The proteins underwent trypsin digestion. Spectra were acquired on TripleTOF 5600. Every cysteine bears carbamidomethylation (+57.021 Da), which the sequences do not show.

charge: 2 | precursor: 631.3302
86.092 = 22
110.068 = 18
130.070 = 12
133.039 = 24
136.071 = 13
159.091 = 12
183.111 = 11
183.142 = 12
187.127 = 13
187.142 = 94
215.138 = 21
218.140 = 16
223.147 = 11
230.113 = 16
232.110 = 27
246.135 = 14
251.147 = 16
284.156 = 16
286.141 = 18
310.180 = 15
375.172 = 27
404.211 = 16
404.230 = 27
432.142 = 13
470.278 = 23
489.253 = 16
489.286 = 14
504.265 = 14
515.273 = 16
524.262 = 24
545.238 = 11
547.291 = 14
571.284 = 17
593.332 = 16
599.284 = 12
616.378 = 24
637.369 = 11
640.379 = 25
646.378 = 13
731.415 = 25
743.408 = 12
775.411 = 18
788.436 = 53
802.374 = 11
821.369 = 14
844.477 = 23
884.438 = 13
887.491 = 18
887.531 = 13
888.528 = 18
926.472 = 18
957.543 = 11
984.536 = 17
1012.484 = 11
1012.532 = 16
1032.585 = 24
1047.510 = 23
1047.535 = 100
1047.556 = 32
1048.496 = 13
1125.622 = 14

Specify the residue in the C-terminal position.
That is lysine (K).

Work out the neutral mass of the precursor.
Neutral mass = 2 × (m/z − 1.00728) = 1260.646 Da.

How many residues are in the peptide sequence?
Residue count: 11.

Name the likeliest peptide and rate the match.
TICVGDIVWAK (prob. 0.99)

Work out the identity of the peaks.
159.091: imm. W, 187.142: a2, 215.138: b2, 286.141: int GDI, 375.172: b3, 404.230: y3, 470.278: int IVWA, 515.273: y9-H2O++, 524.262: y9++, 616.378: y5, 731.415: y6, 788.436: y7, 887.491: y8, 1047.535: y9

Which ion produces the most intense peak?
The annotation at m/z 1047.535 is y9, which stands for the last 9 residues (CVGDIVWAK), charge 1+.

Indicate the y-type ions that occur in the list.
y3, y5, y6, y7, y8 and y9.